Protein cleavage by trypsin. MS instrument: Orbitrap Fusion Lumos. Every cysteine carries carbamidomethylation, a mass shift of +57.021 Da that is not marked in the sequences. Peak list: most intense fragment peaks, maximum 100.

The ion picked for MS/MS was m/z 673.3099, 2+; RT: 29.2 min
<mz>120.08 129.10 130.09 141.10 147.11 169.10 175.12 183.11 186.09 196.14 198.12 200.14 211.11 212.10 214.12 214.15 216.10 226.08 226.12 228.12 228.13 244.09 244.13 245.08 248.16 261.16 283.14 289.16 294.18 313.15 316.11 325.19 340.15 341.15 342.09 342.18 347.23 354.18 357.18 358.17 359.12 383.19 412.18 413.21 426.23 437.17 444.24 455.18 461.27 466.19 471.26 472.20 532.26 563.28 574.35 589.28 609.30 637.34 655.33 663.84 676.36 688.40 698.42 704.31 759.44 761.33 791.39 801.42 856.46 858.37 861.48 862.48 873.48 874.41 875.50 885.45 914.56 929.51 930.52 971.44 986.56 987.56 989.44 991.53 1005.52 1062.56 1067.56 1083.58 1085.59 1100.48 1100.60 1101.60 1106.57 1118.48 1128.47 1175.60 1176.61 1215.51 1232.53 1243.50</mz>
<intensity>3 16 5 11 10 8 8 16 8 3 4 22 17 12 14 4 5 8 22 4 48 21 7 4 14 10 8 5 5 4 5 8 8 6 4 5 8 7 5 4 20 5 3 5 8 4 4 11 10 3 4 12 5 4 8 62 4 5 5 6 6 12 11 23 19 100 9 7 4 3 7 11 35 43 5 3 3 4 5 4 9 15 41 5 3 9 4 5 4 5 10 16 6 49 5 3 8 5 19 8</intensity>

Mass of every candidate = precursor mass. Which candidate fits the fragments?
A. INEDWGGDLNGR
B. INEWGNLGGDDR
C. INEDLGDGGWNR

C, i.e. INEDLGDGGWNR.

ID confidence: very high, 99%
Peak labels: 175.12 y1, 289.16 y2, 532.26 y4, 589.28 y5, 704.31 y6, 761.33 y7, 874.41 y8, 989.44 y9, 1118.48 y10, 1232.53 y11, 228.13 b2, 357.18 b3, 472.20 b4, 1100.48 y10-H2O, 1215.51 y11-NH3, 211.11 b2-NH3, 340.15 b3-NH3, 455.18 b4-NH3, 200.14 a2, 216.10 internal NE-CO, 226.08 internal NE-H2O, 244.09 internal NE, 245.08 internal ED, 359.12 internal NED
Another precursor seems to contribute: GSVNLNANLNVTK (2+, m/z 672.37): 147.11 y1, 244.13 b3, 248.16 y2, 347.23 y3, 358.17 b4, 461.27 y4, 471.26 b5, 574.35 y5, 688.40 y6, 759.44 y7, 873.48 y8, 986.56 y9, 1100.60 y10